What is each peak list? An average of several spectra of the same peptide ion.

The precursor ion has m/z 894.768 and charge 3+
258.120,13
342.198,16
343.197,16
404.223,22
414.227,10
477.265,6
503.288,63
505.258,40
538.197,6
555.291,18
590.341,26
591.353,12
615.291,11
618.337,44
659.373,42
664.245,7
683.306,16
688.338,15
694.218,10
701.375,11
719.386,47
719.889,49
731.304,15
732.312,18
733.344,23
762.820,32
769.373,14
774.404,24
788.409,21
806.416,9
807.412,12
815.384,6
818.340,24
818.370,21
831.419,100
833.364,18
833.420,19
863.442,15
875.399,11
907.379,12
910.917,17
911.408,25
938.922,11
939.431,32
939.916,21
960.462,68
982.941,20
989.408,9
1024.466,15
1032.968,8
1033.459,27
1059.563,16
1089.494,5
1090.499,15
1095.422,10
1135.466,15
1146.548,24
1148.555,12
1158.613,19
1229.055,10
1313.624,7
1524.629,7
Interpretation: LIDYITSGPVVC(+57.02)M(+15.99)AWEGDGVVASAR
Probability: 99%
Elemental formula: C117H184N30O38S2
Calculated mass: 2681.2829 Da
Peak annotations: 404.223 = y4, 503.288 = y5, 659.373 = y7, 774.404 = y8, 831.419 = y9, 960.462 = y10, 1146.548 = y11, 1524.629 = y14, 762.820 = y14++, 938.922 = y18++, 1032.968 = y20++, 1089.494 = y21++, 342.198 = b3, 505.258 = b4, 618.337 = b5, 719.386 = b6, 806.416 = b7, 863.442 = b8, 1059.563 = b10, 1158.613 = b11, 1024.466 = y20-NH3++, 701.375 = b6-H2O, 788.409 = b7-H2O, 477.265 = a4, 590.341 = a5, 258.120 = int. AW, 591.353 = a5 isotope

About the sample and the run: Sample organism: Zea mays. Which fragmentation method? CID.